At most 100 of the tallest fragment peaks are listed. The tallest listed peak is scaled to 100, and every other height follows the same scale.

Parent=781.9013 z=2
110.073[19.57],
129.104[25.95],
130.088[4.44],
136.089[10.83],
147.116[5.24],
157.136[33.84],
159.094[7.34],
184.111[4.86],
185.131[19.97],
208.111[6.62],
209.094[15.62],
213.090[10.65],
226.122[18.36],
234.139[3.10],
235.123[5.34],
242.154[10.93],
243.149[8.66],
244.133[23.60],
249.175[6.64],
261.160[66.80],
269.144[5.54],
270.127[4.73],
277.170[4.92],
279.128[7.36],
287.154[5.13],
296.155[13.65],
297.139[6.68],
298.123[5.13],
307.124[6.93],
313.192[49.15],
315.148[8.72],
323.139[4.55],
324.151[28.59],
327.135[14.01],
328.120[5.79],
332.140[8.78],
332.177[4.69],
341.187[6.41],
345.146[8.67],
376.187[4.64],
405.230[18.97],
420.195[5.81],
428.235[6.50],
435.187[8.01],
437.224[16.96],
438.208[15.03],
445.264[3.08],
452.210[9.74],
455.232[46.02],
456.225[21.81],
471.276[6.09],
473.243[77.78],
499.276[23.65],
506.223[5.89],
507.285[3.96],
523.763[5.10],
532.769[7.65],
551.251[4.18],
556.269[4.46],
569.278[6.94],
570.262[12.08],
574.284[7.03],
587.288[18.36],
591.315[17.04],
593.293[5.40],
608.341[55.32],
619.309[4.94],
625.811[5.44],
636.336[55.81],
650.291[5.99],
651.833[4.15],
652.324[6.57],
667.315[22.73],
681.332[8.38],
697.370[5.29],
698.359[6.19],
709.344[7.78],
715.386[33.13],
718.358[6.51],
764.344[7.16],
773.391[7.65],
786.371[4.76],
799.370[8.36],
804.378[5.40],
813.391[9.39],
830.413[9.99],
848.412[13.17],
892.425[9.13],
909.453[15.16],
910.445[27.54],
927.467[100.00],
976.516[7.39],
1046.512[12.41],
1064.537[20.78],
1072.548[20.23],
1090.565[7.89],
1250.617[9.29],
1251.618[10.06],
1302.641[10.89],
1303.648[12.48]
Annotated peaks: immonium H 110.073 | y1-H2O 129.104 | y1-NH3 130.088 | y1 147.116 | a2 157.136 | immonium W 159.094 | b2 185.131 | int(PD) 213.090 | int(HP) 235.123 | int(LQ) 242.154 | y2-H2O 243.149 | y2-NH3 244.133 | y2 261.160 | int(QW-CO) 287.154 | int(WH-CO) 296.155 | b3 313.192 | int(QW) 315.148 | int(WH) 324.151 | int(NPD) 327.135 | int(PDK) 341.187 | y3 376.187 | int(LQW) 428.235 | int(QWH) 452.210 | y4-H2O 455.232 | a4 471.276 | y4 473.243 | b4 499.276 | y9-H2O²⁺ 523.763 | y9²⁺ 532.769 | y5-H2O 569.278 | y5-NH3 570.262 | y5 587.288 | a5 608.341 | b5-NH3 619.309 | y10²⁺ 625.811 | b5 636.336 | int(PDKNPD) 667.315 | y11-NH3²⁺ 681.332 | y6-H2O 697.370 | y6-NH3 698.359 | y6 715.386 | precursor-NH3²⁺ 773.391 | y7-NH3 813.391 | y7 830.413 | b7 848.412 | y8-H2O 909.453 | y8-NH3 910.445 | y8 927.467 | b8 976.516 | y9-H2O 1046.512 | y9 1064.537 | b9-H2O 1072.548 | b9 1090.565 | y10 1250.617 | y10 13C 1251.618 | b11 1302.641 | b11 13C 1303.648
Top hit: ALQWHPDKNPDNK
Confidence: fairly confident, 90%
Not ruled out: none
Mods: none; Elemental formula: C69H103N21O21; Mass error: +15.5 ppm; Bonds covered: 11 of 12

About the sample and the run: Organism(s): Homo sapiens. The experiment used HCD for fragmentation.